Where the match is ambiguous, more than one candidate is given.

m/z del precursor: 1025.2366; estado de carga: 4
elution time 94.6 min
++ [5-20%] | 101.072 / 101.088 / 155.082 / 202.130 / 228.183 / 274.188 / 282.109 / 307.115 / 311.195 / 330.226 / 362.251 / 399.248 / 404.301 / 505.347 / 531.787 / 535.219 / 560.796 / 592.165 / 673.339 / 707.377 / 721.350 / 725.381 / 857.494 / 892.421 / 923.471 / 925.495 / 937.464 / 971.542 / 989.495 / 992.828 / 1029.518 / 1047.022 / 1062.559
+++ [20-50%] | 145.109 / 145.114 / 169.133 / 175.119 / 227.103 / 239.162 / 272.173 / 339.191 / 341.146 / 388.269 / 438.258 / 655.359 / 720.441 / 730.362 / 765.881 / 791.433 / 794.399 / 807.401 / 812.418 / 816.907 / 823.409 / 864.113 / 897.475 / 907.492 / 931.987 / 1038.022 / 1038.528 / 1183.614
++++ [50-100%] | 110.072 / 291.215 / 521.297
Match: (itraq4)-GHVTWSLHGPENAT(ph)PVPDSPDGK(itraq4)S(ph)PDNHSQTLK(itraq4) - likely / (itraq4)-GHVTWSLHGPENATPVPDS(ph)PDGK(itraq4)S(ph)PDNHSQTLK(itraq4) - long shot / (itraq4)-GHVTWSLHGPENAT(ph)PVPDS(ph)PDGK(itraq4)SPDNHSQTLK(itraq4) - long shot
The doubt is over which residue is modified.
Source protein: Tyrosine-protein phosphatase non-receptor type 12 (Ptpn12, P35831) | Residues: 532-564 | Species: Mus musculus | Precursor neutral mass: 4096.917 Da
Explained peaks for the leading candidate: 101.07 = Imm-Q; 110.07 = Imm-H; 145.11 = whole tag; 155.08 = int. GP; 202.13 = b1; 227.10 = int. PE; 274.19 = y1-17; 291.22 = y1; 311.20 = a2; 330.23 = int. GK(itraq4); 339.19 = b2; 341.15 = int. PEN; 404.30 = y2; 438.26 = b3; 505.35 = y3; 521.30 = b4-18; 531.79 = b8(2+); 673.34 = b11(2+); 707.38 = b5-18; 720.44 = y5; 721.35 = b12-18(2+); 725.38 = b5; 730.36 = b12(2+); 765.88 = b13(2+); 791.43 = y12-98(2+); 794.40 = b6-18; 807.40 = b14-98(2+); 812.42 = b6; 857.49 = y6; 897.48 = y14-98(2+); 907.49 = b7-18; 925.50 = b7; 937.46 = y14-18(2+); 971.54 = y7; 1047.02 = y17-98(2+); 1062.56 = b8; 1183.61 = y9

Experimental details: Sample source (organism): Mus musculus. Experimental condition: material: primary astrocytes; extract: singly phosphorylated peptides; fraction: 2. Protein cleavage by trypsin. Which instrument? Q Exactive.